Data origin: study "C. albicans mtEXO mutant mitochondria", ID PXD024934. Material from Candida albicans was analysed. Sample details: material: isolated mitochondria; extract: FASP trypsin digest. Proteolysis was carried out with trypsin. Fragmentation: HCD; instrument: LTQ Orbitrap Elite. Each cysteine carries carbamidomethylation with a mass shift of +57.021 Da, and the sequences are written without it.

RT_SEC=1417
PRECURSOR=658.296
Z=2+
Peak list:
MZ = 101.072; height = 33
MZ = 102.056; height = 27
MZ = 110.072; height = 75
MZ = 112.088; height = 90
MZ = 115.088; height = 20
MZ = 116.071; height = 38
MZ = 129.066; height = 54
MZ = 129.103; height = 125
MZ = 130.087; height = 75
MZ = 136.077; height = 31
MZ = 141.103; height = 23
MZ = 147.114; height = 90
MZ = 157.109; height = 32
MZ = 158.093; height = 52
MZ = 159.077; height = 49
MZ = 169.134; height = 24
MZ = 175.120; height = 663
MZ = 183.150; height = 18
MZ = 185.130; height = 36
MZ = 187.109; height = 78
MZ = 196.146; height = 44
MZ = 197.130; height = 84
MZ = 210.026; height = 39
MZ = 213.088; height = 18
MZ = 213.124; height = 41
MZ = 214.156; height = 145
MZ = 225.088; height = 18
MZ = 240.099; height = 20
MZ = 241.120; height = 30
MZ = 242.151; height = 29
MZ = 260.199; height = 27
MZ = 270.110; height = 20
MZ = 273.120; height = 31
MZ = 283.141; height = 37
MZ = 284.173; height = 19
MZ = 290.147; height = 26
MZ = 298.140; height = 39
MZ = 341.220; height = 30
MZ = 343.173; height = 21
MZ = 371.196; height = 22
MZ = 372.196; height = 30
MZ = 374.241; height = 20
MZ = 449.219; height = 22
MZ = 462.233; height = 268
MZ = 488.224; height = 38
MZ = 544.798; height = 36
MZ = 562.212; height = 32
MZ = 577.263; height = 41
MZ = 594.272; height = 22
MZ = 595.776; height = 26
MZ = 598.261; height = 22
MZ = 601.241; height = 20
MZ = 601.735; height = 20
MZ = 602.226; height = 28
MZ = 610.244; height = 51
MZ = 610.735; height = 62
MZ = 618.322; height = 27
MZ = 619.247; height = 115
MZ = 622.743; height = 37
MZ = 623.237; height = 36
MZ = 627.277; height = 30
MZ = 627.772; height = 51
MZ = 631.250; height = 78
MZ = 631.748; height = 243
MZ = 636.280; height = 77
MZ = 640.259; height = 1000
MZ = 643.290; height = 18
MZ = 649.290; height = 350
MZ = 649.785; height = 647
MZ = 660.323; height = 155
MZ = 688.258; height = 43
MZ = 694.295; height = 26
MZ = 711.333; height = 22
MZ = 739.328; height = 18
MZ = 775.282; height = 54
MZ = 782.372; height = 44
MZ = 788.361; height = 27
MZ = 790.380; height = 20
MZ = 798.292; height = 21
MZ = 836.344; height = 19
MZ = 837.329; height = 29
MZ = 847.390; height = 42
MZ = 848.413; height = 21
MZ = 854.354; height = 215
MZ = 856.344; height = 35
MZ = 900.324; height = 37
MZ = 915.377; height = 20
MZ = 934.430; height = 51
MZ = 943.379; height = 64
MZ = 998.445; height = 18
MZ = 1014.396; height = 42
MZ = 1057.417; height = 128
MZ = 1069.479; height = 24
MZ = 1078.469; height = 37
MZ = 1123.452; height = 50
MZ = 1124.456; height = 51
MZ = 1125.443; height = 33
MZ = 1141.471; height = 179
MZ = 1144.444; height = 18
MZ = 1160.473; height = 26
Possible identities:
* QIASTSEDATDR + a sodium ion in place of a proton (+21.982 Da) (site open) (90%)
Marked peaks: 175.120 (y1), 290.147 (y2), 462.233 (y4), 577.263 (y5), 242.151 (b2), 739.328 (b7), 854.354 (b8), 1141.471 (b11), 157.109 (y1-H2O), 158.093 (y1-NH3), 273.120 (y2-NH3), 798.292 (y7-NH3), 1057.417 (y10-NH3), 836.344 (b8-H2O), 837.329 (b8-NH3), 1123.452 (b11-H2O), 101.072 (a1), 214.156 (a2), 711.333 (a7), 649.290 (precursor-H2O++), 649.785 (precursor-NH3++), 159.077 (int. AS), 185.130 (int. IA), 112.088 (immonium R-NH3), 1124.456 (b11-H2O 13C)